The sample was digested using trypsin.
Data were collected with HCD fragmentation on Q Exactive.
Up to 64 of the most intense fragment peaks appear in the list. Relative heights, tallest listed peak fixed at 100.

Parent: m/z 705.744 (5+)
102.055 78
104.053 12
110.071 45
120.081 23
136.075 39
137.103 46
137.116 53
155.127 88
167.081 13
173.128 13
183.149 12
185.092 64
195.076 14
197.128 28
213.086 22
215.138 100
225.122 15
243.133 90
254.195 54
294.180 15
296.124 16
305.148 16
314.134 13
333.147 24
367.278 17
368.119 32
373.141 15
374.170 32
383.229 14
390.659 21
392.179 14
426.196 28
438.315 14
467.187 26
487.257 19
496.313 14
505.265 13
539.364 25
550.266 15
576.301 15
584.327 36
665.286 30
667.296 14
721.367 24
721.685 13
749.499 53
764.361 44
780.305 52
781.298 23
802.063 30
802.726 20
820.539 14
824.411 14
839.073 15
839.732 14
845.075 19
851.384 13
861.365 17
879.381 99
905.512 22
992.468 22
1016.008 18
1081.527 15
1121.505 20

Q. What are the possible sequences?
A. DPTVHDDVLELEMDELNR(+10)HEC(cam)M(ox)APLTALVK(+8)
Chance of being right: 95%

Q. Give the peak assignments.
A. 215.14: int. LT; 879.38: b8+; 243.13: int. LE; 155.13: y1+; 102.06: imm. E; 185.09: a2+; 254.20: y2+; 749.50: y7+; 137.12: y1-H2O+; 110.07: imm. H; 764.36: y19+++; 368.12: int. HDD; 802.06: y20+++; 665.29: b6+; 197.13: int. LT-H2O; 467.19: int. VHDD; 539.36: y5+; 333.15: b6++; 213.09: b2+; 992.47: b9+; 390.66: b7++; 1121.51: b10+; 845.08: y21+++; 1016.01: y17++; 367.28: y3+; 861.37: b8-H2O+; 296.12: b3-H2O+; 1081.53: y18++; 225.12: int. LE-H2O; 383.23: int. APLT; 438.32: y4+; 195.08: b2-H2O+; 820.54: y8+; 496.31: int. PLTAL; 851.38: a8+; 314.13: b3+; 104.05: imm. M

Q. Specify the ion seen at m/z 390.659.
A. That's b7++ at m/z 390.659, in other words the first 7 residues (DPTVHDD), charge 2+.